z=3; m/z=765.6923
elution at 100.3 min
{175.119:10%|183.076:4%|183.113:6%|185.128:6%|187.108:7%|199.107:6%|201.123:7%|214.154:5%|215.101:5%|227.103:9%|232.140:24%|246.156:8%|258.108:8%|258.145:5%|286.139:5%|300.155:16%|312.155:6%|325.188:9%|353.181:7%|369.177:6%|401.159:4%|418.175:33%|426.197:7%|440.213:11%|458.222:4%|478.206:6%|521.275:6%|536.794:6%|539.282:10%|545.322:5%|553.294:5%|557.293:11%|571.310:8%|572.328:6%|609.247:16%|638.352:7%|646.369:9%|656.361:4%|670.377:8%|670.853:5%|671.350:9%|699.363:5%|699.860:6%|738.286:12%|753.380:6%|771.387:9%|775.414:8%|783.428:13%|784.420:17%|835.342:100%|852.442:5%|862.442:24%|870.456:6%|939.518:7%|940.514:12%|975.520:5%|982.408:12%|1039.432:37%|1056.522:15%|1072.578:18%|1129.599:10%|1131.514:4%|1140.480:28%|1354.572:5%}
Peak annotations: 175.12 -> y1 +R, 232.14 -> y2 +G, 478.21 -> y4 +MD, 609.25 -> y5 +M, 738.29 -> y6 +E, 835.34 -> y7 +P, 418.18 -> y7++, 982.41 -> y8 +F, 1039.43 -> y9 +G, 1140.48 -> y10 +T, 1354.57 -> y12 +DV, 258.11 -> b3 +EAG, 458.22 -> b5 +LS, 557.29 -> b6 +V, 656.36 -> b7 +V, 771.39 -> b8 +D, 870.46 -> b9 +V, 1056.52 -> b11 +AD, 183.08 -> b2-H2O, 353.18 -> b4-H2O, 440.21 -> b5-H2O, 539.28 -> b6-H2O, 638.35 -> b7-H2O, 753.38 -> b8-H2O, 852.44 -> b9-H2O, 183.11 -> LS-H2O internal, 187.11 -> SV internal, 199.11 -> PE-CO internal, 201.12 -> LS internal, 215.10 -> VD internal, 227.10 -> PE internal, 258.15 -> GLS internal, 286.14 -> DVA internal
Interpretation: EAGLSVVDVADVTGFPEMMDGR, 99%
Modified residues: none
Chemical formula: C97H155N25O35S2
Matched intensity: 62%
Source protein: Bifunctional purine biosynthesis protein PurH (purH, A1B5K8)
Location: 46-67
Residues whose order the peaks leave open: E1-G3, L4-S5, M19-D20

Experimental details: The specimen is from Paracoccus denitrificans SD1. The study asks which enzymes let Paracoccus denitrificans grow on the PET monomer ethylene glycol. Label-free whole-cell proteomics compared cells grown on ethylene glycol with cells grown on glyoxylate, and also profiled laboratory-evolved strains grown on ethylene glycol. Cell pellets lysed in detergent with heat and sonication, reduced (TCEP), alkylated (iodoacetamide), SP3 cleanup and tryptic digest, C18 desalting; nanoLC C18 reversed-phase, Orbitrap, data-independent acquisition. Sample conditions: material: cells. Enzymatic digestion was performed using trypsin. Fragmentation by HCD; spectra measured on Orbitrap Exploris 480.